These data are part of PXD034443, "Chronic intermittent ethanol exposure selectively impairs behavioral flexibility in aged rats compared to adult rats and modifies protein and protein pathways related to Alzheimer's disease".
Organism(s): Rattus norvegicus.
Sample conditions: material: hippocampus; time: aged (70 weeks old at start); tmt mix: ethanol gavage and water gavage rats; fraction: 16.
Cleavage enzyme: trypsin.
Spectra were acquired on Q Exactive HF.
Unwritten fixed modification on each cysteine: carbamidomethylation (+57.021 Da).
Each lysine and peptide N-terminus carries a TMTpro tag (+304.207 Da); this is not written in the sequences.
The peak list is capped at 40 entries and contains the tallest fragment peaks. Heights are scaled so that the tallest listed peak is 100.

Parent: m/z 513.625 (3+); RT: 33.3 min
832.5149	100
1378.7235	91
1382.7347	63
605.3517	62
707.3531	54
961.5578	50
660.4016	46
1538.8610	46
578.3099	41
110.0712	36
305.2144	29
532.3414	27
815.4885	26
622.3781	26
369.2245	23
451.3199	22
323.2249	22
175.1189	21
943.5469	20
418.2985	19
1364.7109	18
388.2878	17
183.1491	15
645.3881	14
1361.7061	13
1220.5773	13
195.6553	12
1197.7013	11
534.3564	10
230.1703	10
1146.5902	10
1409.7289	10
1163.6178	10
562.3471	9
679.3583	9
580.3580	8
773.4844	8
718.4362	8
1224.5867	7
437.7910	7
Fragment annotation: 175.1189 [y1 +R], 369.2245 [y3 +PP], 622.3781 [y5 +PR], 832.5149 [y7 +PL], 961.5578 [y8 +E], 1163.6178 [y10 +SD], 578.3099 [b3 +ASD], 707.3531 [b4 +E], 605.3517 [y5-NH3], 718.4362 [y6-NH3], 815.4885 [y7-NH3], 943.5469 [y8-H2O], 1146.5902 [y10-NH3], 679.3583 [a4], 1538.8610 [precursor], 305.2144 [tag ion]
Interpretation: ASDEPLPRPPR [very strong, 99%]
Modifications: only the fixed ones | Chemical formula: C61[13C]7H112N18[15N]2O20 | Monoisotopic mass: 1537.8537 Da | Backbone bonds with an ion: 6 of 10 | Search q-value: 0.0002 | Organism: Rattus norvegicus